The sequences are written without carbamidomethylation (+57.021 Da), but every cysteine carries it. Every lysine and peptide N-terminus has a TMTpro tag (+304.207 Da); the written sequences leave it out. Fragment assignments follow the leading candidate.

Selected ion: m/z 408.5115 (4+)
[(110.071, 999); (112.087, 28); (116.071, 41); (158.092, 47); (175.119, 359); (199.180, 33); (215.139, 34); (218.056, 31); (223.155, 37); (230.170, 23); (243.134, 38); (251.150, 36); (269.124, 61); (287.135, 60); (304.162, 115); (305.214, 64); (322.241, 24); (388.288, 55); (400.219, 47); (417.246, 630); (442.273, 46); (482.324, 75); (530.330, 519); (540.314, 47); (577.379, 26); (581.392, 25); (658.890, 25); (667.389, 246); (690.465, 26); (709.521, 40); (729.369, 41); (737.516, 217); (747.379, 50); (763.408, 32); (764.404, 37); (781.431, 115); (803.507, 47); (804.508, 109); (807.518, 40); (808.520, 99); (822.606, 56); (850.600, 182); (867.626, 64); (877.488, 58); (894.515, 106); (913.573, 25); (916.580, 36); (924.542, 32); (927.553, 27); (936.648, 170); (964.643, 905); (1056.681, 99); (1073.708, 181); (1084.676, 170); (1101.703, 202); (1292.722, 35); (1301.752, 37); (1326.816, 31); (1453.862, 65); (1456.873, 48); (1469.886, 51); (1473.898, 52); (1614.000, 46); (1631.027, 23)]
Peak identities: 175.119 is y1 +R | 304.162 is y2 +E | 417.246 is y3 +L | 530.330 is y4 +L | 667.389 is y5 +H | 781.431 is y6 +N | 894.515 is y7 +L | 737.516 is b1 +K | 850.600 is b2 +L | 964.643 is b3 +N | 1101.703 is b4 +H | 158.092 is y1-NH3 | 287.135 is y2-NH3 | 400.219 is y3-NH3 | 764.404 is y6-NH3 | 877.488 is y7-NH3 | 1084.676 is b4-NH3 | 709.521 is a1 | 822.606 is a2 | 936.648 is a3 | 1073.708 is a4 | 1631.027 is precursor | 215.139 is int LE-CO | 223.155 is int HL-CO | 243.134 is int LE | 251.150 is int HL | 110.071 is immonium H | 112.087 is immonium R-NH3 | 305.214 is cleaved tag
Peptide call: KLNHLLER
Estimated confidence: confident
Alternative assignments: none
Chemical formula: C61[13C]14H129N17[15N]4O18 | Calculated mass: 1630.0176 Da | Explained intensity: 78% | Bonds covered: 7 of 7 | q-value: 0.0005 | Order not shown by the fragments: none

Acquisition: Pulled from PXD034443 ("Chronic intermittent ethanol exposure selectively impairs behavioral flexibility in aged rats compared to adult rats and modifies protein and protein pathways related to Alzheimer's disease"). Taxon: Rattus norvegicus. Sample conditions: material: hippocampus; time: aged (70 weeks old at start); tmt mix: ethanol gavage and water gavage rats; fraction: 5. The sample was digested using trypsin. Acquisition instrument: Q Exactive HF.